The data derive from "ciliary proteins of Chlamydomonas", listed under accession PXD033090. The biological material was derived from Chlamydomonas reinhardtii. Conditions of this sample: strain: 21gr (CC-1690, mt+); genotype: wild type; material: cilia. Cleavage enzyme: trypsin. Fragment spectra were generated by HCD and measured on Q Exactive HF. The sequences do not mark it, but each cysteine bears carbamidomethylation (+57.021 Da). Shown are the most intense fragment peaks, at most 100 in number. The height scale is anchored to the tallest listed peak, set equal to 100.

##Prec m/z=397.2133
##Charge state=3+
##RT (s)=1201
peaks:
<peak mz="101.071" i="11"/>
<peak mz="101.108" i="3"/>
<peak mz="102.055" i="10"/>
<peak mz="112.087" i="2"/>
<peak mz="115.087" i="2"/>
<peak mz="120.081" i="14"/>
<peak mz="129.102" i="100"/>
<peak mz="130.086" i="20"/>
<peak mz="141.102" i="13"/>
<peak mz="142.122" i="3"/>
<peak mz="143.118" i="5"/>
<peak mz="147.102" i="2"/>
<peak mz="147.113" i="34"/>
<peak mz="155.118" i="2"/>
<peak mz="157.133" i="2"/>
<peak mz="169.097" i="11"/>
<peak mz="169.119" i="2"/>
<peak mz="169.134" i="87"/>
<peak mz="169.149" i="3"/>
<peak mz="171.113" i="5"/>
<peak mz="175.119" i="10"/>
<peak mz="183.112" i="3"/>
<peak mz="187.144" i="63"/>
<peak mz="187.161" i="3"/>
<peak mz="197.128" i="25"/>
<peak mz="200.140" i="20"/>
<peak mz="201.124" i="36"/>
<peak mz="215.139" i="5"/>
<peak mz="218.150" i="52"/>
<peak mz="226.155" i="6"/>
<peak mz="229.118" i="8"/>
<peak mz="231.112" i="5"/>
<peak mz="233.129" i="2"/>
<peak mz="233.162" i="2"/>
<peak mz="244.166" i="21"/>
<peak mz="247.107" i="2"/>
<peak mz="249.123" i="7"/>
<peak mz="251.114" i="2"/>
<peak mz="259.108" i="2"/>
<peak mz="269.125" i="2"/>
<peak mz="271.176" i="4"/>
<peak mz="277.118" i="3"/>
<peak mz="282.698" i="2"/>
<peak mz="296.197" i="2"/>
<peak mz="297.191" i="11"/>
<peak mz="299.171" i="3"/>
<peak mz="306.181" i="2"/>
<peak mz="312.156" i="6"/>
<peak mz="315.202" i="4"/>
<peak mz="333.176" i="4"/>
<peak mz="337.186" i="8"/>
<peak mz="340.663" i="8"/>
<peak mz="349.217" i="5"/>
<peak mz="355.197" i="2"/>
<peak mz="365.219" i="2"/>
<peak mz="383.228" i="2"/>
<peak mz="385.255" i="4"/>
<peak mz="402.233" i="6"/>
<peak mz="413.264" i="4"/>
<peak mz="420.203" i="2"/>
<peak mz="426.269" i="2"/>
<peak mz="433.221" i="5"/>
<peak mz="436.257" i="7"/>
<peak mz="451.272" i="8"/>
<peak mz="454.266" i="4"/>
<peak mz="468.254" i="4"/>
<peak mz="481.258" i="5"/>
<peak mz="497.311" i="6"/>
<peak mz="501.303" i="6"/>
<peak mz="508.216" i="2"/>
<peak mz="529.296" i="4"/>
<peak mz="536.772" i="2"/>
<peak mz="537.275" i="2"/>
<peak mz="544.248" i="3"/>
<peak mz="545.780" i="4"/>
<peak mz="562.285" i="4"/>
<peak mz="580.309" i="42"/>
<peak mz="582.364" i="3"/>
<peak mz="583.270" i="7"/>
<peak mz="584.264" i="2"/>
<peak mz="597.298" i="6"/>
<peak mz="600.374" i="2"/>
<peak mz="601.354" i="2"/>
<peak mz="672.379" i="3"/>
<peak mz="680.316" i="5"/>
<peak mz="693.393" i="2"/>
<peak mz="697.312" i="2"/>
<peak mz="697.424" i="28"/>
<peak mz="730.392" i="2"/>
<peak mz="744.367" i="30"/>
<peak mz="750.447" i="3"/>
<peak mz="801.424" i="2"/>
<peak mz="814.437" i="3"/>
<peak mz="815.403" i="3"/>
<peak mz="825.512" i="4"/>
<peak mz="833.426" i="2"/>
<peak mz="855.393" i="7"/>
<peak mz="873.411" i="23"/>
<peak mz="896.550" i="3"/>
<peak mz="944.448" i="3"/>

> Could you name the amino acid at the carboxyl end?
It is lysine (K).

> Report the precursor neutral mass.
1188.618 Da, found by subtracting 1.00728 from the m/z and multiplying the difference by 3.

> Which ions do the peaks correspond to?
  147.113 y1
  218.150 y2
  333.176 y3
  529.296 y5
  814.437 y7
  481.258 y8^2
  545.780 y9^2
  229.118 b2
  129.102 y1-H2O
  130.086 y1-NH3
  200.140 y2-H2O
  536.772 y9-H2O^2
  201.124 a2
  101.108 immonium K
  102.055 immonium E
  112.087 immonium R-NH3
  120.081 immonium F
  537.275 y9-H2O^2 13C

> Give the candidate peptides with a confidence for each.
1. VEFERPVDAK (prob. 0.99)

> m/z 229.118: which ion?
That's b2 at m/z 229.118, in other words the first 2 residues (VE), charge 1+.

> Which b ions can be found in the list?
b2.

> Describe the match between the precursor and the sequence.
The theoretical m/z is 397.2119, which gives an error of +3.5 ppm.